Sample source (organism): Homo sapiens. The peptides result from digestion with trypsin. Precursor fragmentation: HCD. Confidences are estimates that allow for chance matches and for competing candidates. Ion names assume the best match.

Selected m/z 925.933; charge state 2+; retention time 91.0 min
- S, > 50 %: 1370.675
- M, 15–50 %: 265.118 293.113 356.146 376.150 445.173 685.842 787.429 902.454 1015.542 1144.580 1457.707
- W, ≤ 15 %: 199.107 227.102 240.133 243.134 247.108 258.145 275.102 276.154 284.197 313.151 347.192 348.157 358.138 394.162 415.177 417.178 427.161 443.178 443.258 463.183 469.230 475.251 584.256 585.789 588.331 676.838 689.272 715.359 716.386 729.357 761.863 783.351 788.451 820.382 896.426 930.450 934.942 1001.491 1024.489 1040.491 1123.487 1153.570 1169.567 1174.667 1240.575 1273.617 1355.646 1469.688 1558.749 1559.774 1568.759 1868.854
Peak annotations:
| m/z | ion |
|---|---|
| 276.15 | y_2 |
| 347.19 | y_3 |
| 475.25 | y_4 |
| 588.33 | y_5 |
| 716.39 | y_6 |
| 787.43 | y_7 |
| 902.45 | y_8 |
| 1015.54 | y_9 |
| 1144.58 | y_10 |
| 1273.62 | y_11 |
| 1370.68 | y_12 |
| 685.84 | y_12++ |
| 1457.71 | y_13 |
| 729.36 | y_13++ |
| 1558.75 | y_14 |
| 293.11 | b_2 |
| 394.16 | b_3 |
| 258.15 | y_2-H2O |
| 676.84 | y_12-H2O++ |
| 275.10 | b_2-H2O |
| 376.15 | b_3-H2O |
| 463.18 | b_4-H2O |
| 689.27 | b_6-H2O |
| 265.12 | a_2 |
| 199.11 | int. PE-CO |
| 227.10 | int. PE |
| 243.13 | int. EI |
| 356.15 | int. PEE |
| 443.18 | int. SPEE |
| 469.23 | int. PEEI |
| 584.26 | int. PEEID |
Best match: Q(+0.98)YTSPEEIDAQLQAEK
Match confidence: firm
Modified residues: deamidation on Q1; Formula: C79H123N19O32; Explained intensity: 78%; Protein: 28 kDa heat- and acid-stable phosphoprotein (PDAP1, Q13442); Position in protein: 16-31